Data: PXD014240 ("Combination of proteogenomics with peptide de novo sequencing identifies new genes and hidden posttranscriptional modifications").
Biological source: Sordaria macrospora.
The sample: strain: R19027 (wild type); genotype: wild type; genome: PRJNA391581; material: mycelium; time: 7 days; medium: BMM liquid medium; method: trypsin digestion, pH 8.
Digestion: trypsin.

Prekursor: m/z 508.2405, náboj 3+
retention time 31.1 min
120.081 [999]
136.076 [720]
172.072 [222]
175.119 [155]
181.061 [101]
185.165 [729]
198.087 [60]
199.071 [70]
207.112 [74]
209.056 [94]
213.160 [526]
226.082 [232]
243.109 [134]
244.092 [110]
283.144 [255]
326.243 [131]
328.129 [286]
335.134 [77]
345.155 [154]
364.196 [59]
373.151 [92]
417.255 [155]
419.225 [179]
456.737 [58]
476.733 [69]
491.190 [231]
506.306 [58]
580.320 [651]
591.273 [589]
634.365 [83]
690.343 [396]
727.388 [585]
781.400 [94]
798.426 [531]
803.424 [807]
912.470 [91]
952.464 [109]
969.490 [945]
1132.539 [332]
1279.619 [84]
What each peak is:
175.119 y1 +R
417.255 y3 +NK
580.320 y4 +Y
727.388 y5 +F
364.196 y5^2+
798.426 y6 +A
912.470 y7 +N
456.737 y7^2+
969.490 y8 +G
1132.539 y9 +Y
1279.619 y10 +F
244.092 b2 +EN
781.400 y6-NH3
952.464 y8-NH3
476.733 y8-NH3^2+
226.082 b2-H2O
373.151 b3-H2O
172.072 internal-GN
243.109 internal-GNA
335.134 internal-YGN
120.081 immonium F
136.076 immonium Y
What it could be:
1. ENFYGNAFYNKR (prob. 99%)
Modifications: none
Elemental formula: C70H95N19O20
Bond coverage: 9 of 11
Taxon: Sordaria macrospora
Order not shown by the fragments: E1-N2, N10-K11